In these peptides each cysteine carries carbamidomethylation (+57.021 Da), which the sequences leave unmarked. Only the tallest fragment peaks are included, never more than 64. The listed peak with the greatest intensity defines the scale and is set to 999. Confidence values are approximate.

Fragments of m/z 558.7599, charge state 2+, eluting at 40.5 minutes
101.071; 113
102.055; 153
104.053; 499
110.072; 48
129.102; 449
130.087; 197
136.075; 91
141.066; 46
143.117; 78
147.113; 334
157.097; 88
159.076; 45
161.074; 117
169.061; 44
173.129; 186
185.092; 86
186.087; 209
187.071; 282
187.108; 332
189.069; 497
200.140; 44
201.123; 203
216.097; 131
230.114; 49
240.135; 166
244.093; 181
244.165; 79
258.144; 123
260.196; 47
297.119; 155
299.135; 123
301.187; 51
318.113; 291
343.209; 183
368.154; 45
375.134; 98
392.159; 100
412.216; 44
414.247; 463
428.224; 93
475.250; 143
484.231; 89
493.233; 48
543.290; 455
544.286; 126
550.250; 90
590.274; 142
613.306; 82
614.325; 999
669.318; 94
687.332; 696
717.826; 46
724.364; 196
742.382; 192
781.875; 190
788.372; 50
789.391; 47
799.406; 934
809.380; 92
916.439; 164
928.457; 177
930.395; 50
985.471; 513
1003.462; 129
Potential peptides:
1. MGEGQAEARPA, 0.99
PTMs: none; Formula: C44H73N15O17S; Precursor error: +2.0 ppm
Fragment assignments: 101.071: Q immonium, 102.055: E immonium, 104.053: M immonium, 159.076: GE-CO internal, 161.074: a2, 169.061: GE-H2O internal, 186.087: GQ internal, 187.071: GE internal, 187.108: y2, 189.069: b2, 244.093: GEG internal, 318.113: b3, 343.209: y3, 375.134: b4, 414.247: y4, 428.224: AEAR internal, 484.231: y10-H2O 2+, 493.233: y10 2+, 543.290: y5, 550.250: parent-NH3 2+, 614.325: y6, 742.382: y7, 799.406: y8, 928.457: y9, 985.471: y10

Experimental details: The biological material was derived from Homo sapiens. Experimental condition: material: colorectal tissue, microdissected cells (FFPE); clinical group: adenoma. The peptide ions were fragmented by HCD.